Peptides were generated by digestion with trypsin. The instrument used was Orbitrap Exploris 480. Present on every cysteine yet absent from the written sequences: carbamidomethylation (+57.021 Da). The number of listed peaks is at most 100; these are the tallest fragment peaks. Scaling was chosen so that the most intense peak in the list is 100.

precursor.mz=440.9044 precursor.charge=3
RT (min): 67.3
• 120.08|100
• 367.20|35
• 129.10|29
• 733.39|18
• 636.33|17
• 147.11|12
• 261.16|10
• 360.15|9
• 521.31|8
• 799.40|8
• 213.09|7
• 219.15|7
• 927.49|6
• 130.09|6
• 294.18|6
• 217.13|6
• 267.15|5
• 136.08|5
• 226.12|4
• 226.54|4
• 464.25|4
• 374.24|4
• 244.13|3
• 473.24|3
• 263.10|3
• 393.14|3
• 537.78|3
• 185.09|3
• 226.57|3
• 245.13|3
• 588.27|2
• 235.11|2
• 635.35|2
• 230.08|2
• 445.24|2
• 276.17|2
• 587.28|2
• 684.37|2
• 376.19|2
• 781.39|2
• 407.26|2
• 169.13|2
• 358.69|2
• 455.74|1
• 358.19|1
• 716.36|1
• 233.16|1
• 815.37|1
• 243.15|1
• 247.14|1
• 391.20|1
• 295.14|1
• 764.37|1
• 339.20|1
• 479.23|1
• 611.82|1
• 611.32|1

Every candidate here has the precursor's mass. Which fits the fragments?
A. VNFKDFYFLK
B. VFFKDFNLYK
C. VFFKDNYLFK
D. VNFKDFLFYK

Answer: C, VFFKDNYLFK.

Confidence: 98%
Labelled peaks: Imm-F = 120.08 | y1-H2O = 129.10 | y1-NH3 = 130.09 | Imm-Y = 136.08 | y1 = 147.11 | a2 = 219.15 | internal DN = 230.08 | internal KD = 244.13 | b2 = 247.14 | internal FF-CO = 267.15 | y2-H2O = 276.17 | y2 = 294.18 | internal FF = 295.14 | y6-H2O++ = 391.20 | internal DNY = 393.14 | y3 = 407.26 | y7-NH3++ = 455.74 | y7++ = 464.25 | y8++ = 537.78 | y9++ = 611.32 | y9++ 13C = 611.82 | y5 = 684.37 | y6-H2O = 781.39 | y6 = 799.40 | y7 = 927.49